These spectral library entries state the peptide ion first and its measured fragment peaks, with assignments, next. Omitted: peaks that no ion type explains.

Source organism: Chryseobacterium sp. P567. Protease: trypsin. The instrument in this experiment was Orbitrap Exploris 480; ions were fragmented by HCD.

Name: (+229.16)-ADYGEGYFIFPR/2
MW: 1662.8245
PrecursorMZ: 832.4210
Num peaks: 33
112.0867 7 imm(R-NH3)
120.0804 96 imm(F)
136.0754 50 imm(Y)
158.0922 6 y1-NH3
175.1185 20 y1
230.1698 100 intact tag
255.1448 53 y2-NH3
272.1713 38 y2
273.2119 20 a1
301.2070 24 b1
402.2130 23 y3-NH3
416.2335 77 b2
419.2399 18 y3
532.3252 6 y4
551.3030 6 a3
579.2968 14 b3
636.3165 14 b4
679.3904 8 y5
737.3656 10 a5
765.3603 22 b5
822.3803 51 b6
823.4081 8 prec-H2O^2
899.4752 39 y7
957.4475 21 a7
985.4438 75 b7
1028.5162 6 y8
1085.5356 20 y9
1104.5145 13 a8
1132.5125 78 b8
1245.5973 35 b9
1248.6002 94 y10
1363.6282 29 y11
1392.6626 11 b10
Probability: 0.99

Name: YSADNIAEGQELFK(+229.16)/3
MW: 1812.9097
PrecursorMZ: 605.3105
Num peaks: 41
120.0805 28 imm(F)
136.0754 21 imm(Y)
141.0655 2 internal SA-H2O
159.0764 2 internal SA
173.0918 3 internal AE-CO
186.0870 14 internal GQ
200.1390 2 internal NI-CO
201.0866 8 internal AE
223.1073 6 a2
228.1341 3 internal NI
230.0766 4 internal DN
230.1699 12 intact tag
233.0916 6 b2-H2O
240.0969 2 internal QE-H2O
251.1022 4 b2
258.1084 5 internal QE
262.1755 5 y2^2
297.1189 6 internal EGQ-H2O
301.1138 4 internal ADN
304.1291 3 b3-H2O
315.1295 6 internal EGQ
343.1606 3 internal DNI
376.2753 61 y1
388.1456 3 internal SADN
414.1978 3 internal ADNI
437.1664 4 b4
438.2621 2 y5-H2O^2
523.3433 100 y2
534.1823 5 b5-NH3
551.2090 7 b5
636.2982 3 a6
636.4271 32 y3
646.2833 2 b6-H2O
647.2664 5 b6-NH3
664.2929 9 b6
718.3049 3 b7-NH3
735.3311 4 b7
747.4594 4 y4-H2O
765.4688 15 y4
864.3660 3 b8
950.5504 3 y6
Probability: 0.99

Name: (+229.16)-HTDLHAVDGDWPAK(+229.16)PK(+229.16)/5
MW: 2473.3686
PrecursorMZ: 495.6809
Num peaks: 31
110.0710 37 imm(H)
141.1020 12 internal PA-CO
143.1176 4 internal AV-CO
159.0914 95 imm(W)
169.0969 9 internal PA
171.1125 2 internal AV
209.1031 3 internal HA
230.1698 34 intact tag
237.1676 10 y2^2
251.1498 4 internal LH
322.1870 3 internal LHA
333.5634 6 y5^3
367.2284 3 b1
376.2751 10 y1
415.7964 21 y3^2
417.2265 39 b5^2
429.3020 5 internal AK(+229.16)
451.3149 36 y4^2
452.7450 31 b6^2
455.3169 3 y2-H2O
473.3277 44 y2
499.8409 100 y5^2
502.2791 9 b7^2
526.3546 12 internal PAK(+229.16)
559.7924 12 b8^2
583.3027 30 b3
588.3027 4 b9^2
636.8105 3 b10-H2O^2
645.8163 46 b10^2
696.3865 26 b4
833.4445 6 b5
Probability: 0.99

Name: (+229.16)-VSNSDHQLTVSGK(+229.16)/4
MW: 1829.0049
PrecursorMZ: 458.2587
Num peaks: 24
110.0710 59 imm(H)
117.0658 6 internal SG-CO
145.0607 9 internal SG
230.1700 47 intact tag
260.6678 8 y3^2
266.1241 5 internal HQ
329.2383 13 b1
376.2756 68 y1
416.2700 5 b2
433.2970 85 y2
435.2186 38 b6^2
490.2438 13 b7-H2O^2
490.7364 8 b7-NH3^2
499.2483 100 b7^2
502.3210 8 a3
520.3287 84 y3
530.3130 10 b3
555.7904 23 b8^2
597.3086 56 b9-H2O^2
606.3138 5 b9^2
619.3969 11 y4
732.3710 41 b5
841.4395 4 a6
869.4285 17 b6
Probability: 0.99